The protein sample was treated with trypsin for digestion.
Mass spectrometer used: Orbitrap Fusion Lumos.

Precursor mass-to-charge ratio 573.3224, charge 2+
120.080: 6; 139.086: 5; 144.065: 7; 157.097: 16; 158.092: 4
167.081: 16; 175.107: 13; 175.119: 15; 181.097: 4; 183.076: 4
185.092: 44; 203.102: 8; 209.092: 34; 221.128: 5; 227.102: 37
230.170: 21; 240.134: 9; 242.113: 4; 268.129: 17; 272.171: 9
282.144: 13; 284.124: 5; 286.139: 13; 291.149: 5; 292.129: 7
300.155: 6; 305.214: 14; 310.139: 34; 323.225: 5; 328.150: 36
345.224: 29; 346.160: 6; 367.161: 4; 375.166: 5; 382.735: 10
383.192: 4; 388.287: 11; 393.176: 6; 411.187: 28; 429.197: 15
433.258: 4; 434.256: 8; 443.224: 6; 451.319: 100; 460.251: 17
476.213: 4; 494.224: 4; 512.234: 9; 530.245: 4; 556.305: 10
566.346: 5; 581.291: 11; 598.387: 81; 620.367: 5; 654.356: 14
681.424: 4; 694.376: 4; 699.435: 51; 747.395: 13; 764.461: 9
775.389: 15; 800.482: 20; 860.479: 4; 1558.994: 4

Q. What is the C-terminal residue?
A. Lysine [K].

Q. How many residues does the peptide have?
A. Peptide length = 7 residues.

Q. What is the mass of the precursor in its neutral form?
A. 1144.630 Da, found by subtracting 1.00728 from the m/z and multiplying the difference by 2.

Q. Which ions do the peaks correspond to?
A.
m/z 451.319: y1
m/z 598.387: y2
m/z 699.435: y3
m/z 227.102: b2-18
m/z 328.150: b3-18
m/z 800.482: y4
m/z 429.197: b4-18
m/z 305.214: whole tag
m/z 144.065: b1
m/z 120.080: imm F
m/z 346.160: b3
m/z 530.245: b5-18
m/z 681.424: y3-18

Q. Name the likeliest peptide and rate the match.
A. (ac)-TTTTTFK(tmtpro), probability 0.99

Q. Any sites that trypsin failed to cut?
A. Missed sites: 0.

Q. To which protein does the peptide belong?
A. Jupiter microtubule associated homolog 1 (Jpt1, P97825), residues 2 to 8.

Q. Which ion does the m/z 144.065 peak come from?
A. The peak at m/z 144.065 is b1: the first residue (T), charge 1+.

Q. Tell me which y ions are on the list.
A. y1, y2, y3 and y4.